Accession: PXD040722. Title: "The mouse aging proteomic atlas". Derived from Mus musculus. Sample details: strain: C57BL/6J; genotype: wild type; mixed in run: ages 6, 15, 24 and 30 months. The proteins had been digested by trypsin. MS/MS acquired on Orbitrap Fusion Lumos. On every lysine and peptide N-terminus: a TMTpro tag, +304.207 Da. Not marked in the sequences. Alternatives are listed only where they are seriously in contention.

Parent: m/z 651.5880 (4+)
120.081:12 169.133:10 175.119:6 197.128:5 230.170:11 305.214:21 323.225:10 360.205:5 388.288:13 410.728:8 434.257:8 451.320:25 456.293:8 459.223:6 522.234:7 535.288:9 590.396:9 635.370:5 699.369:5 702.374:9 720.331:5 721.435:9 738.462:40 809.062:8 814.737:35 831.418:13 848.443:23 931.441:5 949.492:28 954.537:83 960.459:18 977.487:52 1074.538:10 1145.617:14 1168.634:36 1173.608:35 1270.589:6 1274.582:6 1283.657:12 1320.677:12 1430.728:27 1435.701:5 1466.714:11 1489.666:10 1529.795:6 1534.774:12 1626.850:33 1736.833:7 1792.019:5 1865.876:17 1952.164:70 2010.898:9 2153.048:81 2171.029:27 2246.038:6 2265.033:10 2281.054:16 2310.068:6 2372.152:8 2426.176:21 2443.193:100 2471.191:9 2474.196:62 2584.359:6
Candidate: EREEEPVFDVDSEMRK, secure, 99%
Chemical formula: C99[13C]14H181N25[15N]4O38S
Mass error: +1.3 ppm
Explained intensity: 51%
Bond coverage: 13 of 15
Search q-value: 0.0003
From protein: Titin (Ttn, A2ASS6)
Residues: 27968-27983
Protein's organism: Mus musculus
Order taken from the database: R2-E3, M14-R15
Fragment annotation:
mz,ion
954.54,y5
977.49,b5
738.46,y3
1168.63,y7
1173.61,b7
1626.85,y11
949.49,a5
1430.73,y9
451.32,y1
848.44,b4
305.21,cleaved tag
960.46,b5-NH3
1865.88,b13
1145.62,a7
831.42,b4-NH3
120.08,F immonium
1320.68,b8
1283.66,y8
1534.77,b10
1074.54,b6
169.13,PV-CO internal
535.29,y6++
590.40,y2-NH3
702.37,b3-NH3
721.44,y3-NH3
434.26,b1
1736.83,b12
459.22,PVFD internal
1529.80,y10
1435.70,b9
360.21,b3++
197.13,PV internal